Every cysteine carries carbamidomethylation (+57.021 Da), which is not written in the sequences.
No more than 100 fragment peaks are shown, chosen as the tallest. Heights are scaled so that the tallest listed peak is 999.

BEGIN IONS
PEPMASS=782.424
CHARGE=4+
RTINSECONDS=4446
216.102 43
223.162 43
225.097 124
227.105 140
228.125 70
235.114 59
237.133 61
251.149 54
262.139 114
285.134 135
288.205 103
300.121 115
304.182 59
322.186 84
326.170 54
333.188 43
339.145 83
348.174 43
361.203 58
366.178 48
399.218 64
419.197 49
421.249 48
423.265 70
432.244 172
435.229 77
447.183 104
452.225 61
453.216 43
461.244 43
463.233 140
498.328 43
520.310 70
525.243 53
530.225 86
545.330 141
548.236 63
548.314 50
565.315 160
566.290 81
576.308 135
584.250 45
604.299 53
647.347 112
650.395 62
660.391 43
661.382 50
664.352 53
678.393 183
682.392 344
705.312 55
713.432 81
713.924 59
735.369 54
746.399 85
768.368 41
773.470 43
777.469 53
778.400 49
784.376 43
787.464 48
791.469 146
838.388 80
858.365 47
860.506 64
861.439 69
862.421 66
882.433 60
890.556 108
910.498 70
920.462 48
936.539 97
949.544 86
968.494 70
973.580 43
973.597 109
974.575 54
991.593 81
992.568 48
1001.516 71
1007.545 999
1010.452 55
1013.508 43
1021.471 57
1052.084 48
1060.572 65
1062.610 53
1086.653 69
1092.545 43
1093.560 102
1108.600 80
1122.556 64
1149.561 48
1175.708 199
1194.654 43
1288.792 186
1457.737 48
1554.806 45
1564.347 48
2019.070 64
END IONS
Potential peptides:
- ILSHNILVTLAIHFPSDFTPEVHIAVDK 0.90
Modified residues: none
Elemental formula: C146H228N36O40
Explained intensity: 59%
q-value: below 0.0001
Measured neutral mass: 3125.667 Da
Peak identities: 225.10 is int(SH); 227.11 is int(PE); 237.13 is int(VH); 251.15 is int(IH); 262.14 is y2+; 285.13 is int(HF); 300.12 is int(PSD); 322.19 is int(AIH); 326.17 is int(PEV); 333.19 is y6-NH3++; 361.20 is y3+; 366.18 is int(EVH); 432.24 is y4+; 452.23 is int(LSHN); 463.23 is int(PEVH); 545.33 is y5+; 548.24 is int(PSDFT); 565.32 is b5+; 647.35 is int(PEVHIA); 650.40 is a6+; 660.39 is b6-H2O+; 678.39 is b6+; 682.39 is y6+; 713.43 is b13++; 746.40 is y20+++; 773.47 is b7-H2O+; 791.47 is b7+; 890.56 is b8+; 910.50 is y8+; 936.54 is b17++; 973.58 is b9-H2O+; 974.58 is b9-NH3+; 991.59 is b9+; 1007.55 is y9+; 1052.08 is b19-NH3++; 1060.57 is b19++; 1086.65 is b10-H2O+; 1108.60 is y10+; 1175.71 is b11+; 1288.79 is b12+; 1457.74 is y13+; 1554.81 is y14+; 2019.07 is b18+

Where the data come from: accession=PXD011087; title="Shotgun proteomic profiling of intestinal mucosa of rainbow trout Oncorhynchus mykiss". In terms of species, the sample is from Oncorhynchus mykiss. Protease for the digest: trypsin. The experiment used TripleTOF 5600 as its mass spectrometer.